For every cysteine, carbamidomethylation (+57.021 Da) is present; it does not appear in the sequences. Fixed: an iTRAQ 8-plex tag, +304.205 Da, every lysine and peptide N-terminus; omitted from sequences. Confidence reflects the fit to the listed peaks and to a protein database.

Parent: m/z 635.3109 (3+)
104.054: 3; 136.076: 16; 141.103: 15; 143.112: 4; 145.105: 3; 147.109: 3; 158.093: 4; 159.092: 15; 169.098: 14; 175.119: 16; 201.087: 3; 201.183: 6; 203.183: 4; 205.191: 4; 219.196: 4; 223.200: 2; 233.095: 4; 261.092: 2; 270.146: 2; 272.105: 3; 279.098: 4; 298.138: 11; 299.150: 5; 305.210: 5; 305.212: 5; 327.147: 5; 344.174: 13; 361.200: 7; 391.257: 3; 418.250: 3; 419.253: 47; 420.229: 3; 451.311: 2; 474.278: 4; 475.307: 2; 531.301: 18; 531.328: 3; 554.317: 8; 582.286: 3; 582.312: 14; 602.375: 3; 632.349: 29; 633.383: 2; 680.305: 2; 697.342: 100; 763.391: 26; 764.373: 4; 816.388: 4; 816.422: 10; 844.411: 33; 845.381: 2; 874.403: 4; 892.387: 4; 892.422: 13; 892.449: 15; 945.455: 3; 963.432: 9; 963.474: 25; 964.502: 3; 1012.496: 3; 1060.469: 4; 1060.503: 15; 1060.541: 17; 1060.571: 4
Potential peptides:
1. NYDFPAEMTGLWR [99%]
PTMs: only the fixed ones; Calculated mass: 1902.9241 Da; Cleavages seen: 12 of 12; From protein: Chloride intracellular channel protein (CLIC5, A0ABI7Z8C3); Protein's organism: Felis catus; Stretches of unproven order: none
Peak identities: b3 at 697.342, b1 at 419.253, b4 at 844.411, y5 at 632.349, y6 at 763.391, y8 at 963.474, y4 at 531.301, y9 at 1060.541, Y immonium at 136.076, y1 at 175.119, int. PA-CO at 141.103, W immonium at 159.092, int. PA at 169.098, b2 at 582.312, y7 at 892.422, y2-NH3 at 344.174, int. PAE at 298.138, a2 at 554.317, y2 at 361.200, whole tag at 305.212, int. MT at 233.095, y1-NH3 at 158.093, y7-H2O at 874.403, int. YD at 279.098, y3 at 474.278, int. AE at 201.087, b6 at 1012.496, a1 at 391.257, y8-H2O at 945.455, M immonium at 104.054, b3-NH3 at 680.305

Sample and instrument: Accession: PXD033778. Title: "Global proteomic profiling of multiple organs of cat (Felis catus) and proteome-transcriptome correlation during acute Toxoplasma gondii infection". The sample derives from Felis catus. Sample conditions: time: 7 days post-infection. The peptides result from digestion with trypsin. MS instrument: TripleTOF 5600.